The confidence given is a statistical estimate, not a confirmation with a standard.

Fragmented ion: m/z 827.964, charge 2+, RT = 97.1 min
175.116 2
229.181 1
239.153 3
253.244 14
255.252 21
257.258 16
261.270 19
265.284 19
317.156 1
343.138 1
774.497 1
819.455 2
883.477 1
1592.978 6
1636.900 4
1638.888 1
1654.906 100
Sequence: (+304.21)-TGNFISTSASLPR
How sure: 0.60
Competing matches: another sequence or form - 0.40
Precursor neutral mass: 1653.913 Da
Peak assignments:
mz,ion
1654.906,prec
819.455,prec-NH3++
175.116,y1

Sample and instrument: Species: Cricetulus griseus. Cell pellets lysed in RIPA, reduced/alkylated, on-bead trypsin digestion (KingFisher), TMTpro 16plex labeling, mixed, high-pH reversed-phase fractionation; nanoLC on Aurora C18 column with timsTOF Pro in DDA-PASEF positive mode. Recorded for this sample: run type: fraction series; strain: CHO-K1 GS; material: cells; extract: tryptic peptides, high pH reversed-phase fraction; fraction: fraction 4. Enzyme used for proteolysis: trypsin. Instrument | timsTOF Pro.